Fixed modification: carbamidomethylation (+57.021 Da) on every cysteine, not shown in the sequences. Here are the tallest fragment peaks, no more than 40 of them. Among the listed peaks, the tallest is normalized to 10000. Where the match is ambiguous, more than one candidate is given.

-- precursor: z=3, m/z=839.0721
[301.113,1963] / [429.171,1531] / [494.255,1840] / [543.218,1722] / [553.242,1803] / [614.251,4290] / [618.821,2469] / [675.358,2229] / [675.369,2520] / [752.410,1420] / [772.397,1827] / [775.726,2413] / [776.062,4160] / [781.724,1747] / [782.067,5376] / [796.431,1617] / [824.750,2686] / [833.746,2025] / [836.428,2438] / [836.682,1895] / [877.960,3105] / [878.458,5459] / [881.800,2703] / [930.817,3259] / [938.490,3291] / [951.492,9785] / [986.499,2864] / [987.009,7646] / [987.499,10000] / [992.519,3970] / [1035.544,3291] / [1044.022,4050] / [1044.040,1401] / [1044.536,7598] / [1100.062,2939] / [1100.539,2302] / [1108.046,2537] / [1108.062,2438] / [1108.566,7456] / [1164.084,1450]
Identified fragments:
b2: 301.113
b3: 429.171
b4: 543.218
b5: 614.251
y10++: 618.821
y11++: 675.358
y19+++: 781.724
y13++: 796.431
y14++: 877.960
y14++ M+1: 878.458
y15++: 951.492
y8: 986.499
y16++: 987.009
y17++: 1044.040
y18++: 1108.062
Proposed sequence: (carb)-EQQNAFYEILHLPNLTEEQR [uncertain, 40%]; alternatively anything else [uncertain, 60%]

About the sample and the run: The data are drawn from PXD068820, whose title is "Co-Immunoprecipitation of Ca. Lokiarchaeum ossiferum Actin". Material from Candidatus Lokiarchaeum ossiferum was analysed. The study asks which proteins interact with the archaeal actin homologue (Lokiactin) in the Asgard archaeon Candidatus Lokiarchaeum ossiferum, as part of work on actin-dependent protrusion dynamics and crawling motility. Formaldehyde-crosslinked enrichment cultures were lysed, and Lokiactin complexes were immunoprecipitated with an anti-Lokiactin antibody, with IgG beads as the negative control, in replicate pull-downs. Conditions of this sample: material: formaldehyde-crosslinked cell lysate; treatment: IgG beads (control); extract: immunoprecipitation, on-bead digest. The digesting enzyme was trypsin. Acquisition instrument: timsTOF HT.